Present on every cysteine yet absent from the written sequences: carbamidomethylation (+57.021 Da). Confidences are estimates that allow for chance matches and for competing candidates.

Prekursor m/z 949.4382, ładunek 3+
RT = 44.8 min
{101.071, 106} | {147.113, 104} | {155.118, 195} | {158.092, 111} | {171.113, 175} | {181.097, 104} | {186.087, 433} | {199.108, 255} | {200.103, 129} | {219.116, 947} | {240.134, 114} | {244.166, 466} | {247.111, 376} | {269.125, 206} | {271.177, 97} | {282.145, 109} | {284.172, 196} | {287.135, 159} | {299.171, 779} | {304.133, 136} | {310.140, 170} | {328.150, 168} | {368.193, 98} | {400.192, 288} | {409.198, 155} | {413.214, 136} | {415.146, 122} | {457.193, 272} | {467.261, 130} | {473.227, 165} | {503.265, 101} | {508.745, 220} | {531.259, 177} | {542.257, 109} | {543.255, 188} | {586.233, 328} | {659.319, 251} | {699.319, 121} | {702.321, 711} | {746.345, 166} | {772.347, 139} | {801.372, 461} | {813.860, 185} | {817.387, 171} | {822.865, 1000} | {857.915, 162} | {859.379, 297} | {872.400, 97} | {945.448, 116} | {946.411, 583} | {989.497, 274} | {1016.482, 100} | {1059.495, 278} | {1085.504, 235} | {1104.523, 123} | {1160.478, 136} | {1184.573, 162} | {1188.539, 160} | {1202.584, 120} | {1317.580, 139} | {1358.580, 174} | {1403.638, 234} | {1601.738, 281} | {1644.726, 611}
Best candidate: M[+15.9949]VGGGLQSAQASVPTEEELSSTEEEHK (99%)
Mods: oxidation on M1 | Molecular formula: C116H188N32O49S | Theoretical neutral mass: 2845.2924 Da | Error: +0.1 ppm | Share of listed intensity explained: 66% | Protein: Tyrosine-protein phosphatase non-receptor type 1 (Ptpn1, P35821) | Protein positions: 373-399 | Organism: Mus musculus | Residues the ladder does not order: M1-V2, G4-L6, P14-E16, T22-E23
Fragment matches:
y(1)	147.113
y(2)	284.172
y(3)	413.214
y(4)	542.257
y(6)	772.347
y(7)	859.379
y(8)	946.411
y(9)	1059.495
y(10)	1188.539
y(11)	1317.580
y(14)	1644.726
y(14)++	822.865
y(15)++	872.400
b(2)	247.111
b(3)	304.133
b(6)	531.259
b(7)	659.319
b(8)	746.345
b(9)	817.387
b(10)	945.448
b(11)	1016.482
b(13)	1202.584
y(14)-H2O++	813.860
b(3)-CH4SO	240.134
b(6)-CH4SO	467.261
b(12)-H2O	1085.504
b(13)-H2O	1184.573
a(2)	219.116
a(6)	503.265
int GL	171.113
int PT-H2O	181.097
int PT	199.108
int AQ	200.103
int QSA-H2O	269.125
int QSA	287.135
int GLQ	299.171
int PTE-H2O	310.140
int PTE	328.150
int PTEE	457.193
int PTEEE	586.233
int PTEEEL	699.319
imm. Q	101.071

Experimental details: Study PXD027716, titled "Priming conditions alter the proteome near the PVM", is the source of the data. Sampled organism(s): Mus musculus. Sample details: strain: T. gondii ME49 expressing GFP and luciferase; material: bone marrow-derived dendritic cells; treatment: Toxoplasma gondii infection; time: 2 h post-infection. The proteins underwent trypsin digestion. Precursors were fragmented using HCD; instrument: Q Exactive HF.